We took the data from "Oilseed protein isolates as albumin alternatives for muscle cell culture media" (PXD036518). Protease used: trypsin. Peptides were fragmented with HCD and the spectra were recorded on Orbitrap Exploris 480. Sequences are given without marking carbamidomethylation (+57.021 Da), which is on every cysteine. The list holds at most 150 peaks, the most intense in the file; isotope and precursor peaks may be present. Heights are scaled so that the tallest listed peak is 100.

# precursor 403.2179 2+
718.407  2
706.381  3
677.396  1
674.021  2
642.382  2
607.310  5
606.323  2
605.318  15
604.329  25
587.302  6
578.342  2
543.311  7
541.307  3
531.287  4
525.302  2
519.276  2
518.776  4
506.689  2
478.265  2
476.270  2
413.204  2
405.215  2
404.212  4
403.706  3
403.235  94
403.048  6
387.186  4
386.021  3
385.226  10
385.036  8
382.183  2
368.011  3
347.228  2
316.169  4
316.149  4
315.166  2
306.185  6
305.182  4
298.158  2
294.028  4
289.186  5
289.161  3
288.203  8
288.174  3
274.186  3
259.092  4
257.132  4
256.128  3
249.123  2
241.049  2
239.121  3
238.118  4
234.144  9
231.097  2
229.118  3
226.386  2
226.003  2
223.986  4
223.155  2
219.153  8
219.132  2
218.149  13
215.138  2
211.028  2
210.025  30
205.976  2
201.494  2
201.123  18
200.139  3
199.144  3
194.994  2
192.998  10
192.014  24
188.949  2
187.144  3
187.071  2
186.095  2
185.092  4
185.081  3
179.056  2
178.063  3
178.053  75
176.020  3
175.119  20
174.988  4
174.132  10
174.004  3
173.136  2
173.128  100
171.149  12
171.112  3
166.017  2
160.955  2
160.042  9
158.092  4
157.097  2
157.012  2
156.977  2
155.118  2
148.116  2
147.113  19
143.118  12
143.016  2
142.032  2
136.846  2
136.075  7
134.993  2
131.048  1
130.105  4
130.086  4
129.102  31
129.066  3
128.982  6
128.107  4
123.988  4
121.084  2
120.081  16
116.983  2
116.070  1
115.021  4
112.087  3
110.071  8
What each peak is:
m/z 147.11: y1
m/z 234.14: y2
m/z 347.23: y3
m/z 476.27: y4
m/z 605.32: y5
m/z 201.12: b2
m/z 129.10: y1-H2O
m/z 130.09: y1-NH3
m/z 587.30: y5-H2O
m/z 173.13: a2
m/z 130.11: y1-H2O iso1
m/z 148.12: y1 iso1
m/z 174.13: a2 iso1
m/z 606.32: y5 iso1
Best match: SLEEISK
Assignment confidence: 90%
Elemental formula: C34H60N8O14 | Theoretical neutral mass: 804.4229 Da | Explained intensity: 26% | Bond coverage: 5 of 6 | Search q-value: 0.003